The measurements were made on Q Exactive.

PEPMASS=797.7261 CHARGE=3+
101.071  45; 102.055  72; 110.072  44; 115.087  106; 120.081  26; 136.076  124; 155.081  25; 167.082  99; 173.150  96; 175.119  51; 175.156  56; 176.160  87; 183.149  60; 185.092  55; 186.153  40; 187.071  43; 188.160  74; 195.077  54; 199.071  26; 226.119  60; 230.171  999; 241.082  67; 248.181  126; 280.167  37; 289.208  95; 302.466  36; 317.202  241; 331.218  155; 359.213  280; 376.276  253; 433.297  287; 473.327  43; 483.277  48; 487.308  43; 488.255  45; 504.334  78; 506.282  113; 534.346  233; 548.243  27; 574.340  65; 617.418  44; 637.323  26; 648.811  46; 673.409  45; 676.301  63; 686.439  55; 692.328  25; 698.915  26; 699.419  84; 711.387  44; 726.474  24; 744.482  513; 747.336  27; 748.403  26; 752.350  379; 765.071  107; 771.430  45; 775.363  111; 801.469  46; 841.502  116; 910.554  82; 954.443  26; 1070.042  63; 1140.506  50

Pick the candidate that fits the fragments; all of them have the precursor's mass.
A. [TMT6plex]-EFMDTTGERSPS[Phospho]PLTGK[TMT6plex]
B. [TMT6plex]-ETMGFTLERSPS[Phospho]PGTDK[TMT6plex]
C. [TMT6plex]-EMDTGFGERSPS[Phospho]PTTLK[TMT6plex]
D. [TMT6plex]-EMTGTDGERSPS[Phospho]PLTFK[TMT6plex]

Choice A, [TMT6plex]-EFMDTTGERSPS[Phospho]PLTGK[TMT6plex]. Matched b and y ions stand at 12 for A, 2 for B, 2 for C and 2 for D.

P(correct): 0.90
Could also be: [TMT6plex]-EFMDTTGERS[Phospho]PSPLTGK[TMT6plex] [0.05]
Explained peaks (best match):
  376.276 y1
  433.297 y2
  534.346 y3
  744.482 y5
  359.213 b1
  506.282 b2
  637.323 b3
  752.350 b4
  954.443 b6
  1140.506 b8
  648.811 b9++
  692.328 b10++
  726.474 y5-H2O
  910.554 y7-H3PO4
  771.430 y13-H3PO4++
  775.363 b12-H3PO4++
  331.218 a1
  765.071 prec-H3PO4+++
  167.082 SP-H2O internal
  185.092 SP internal
  187.071 GE internal
  102.055 imm. E
  120.081 imm. F
  230.171 cleaved tag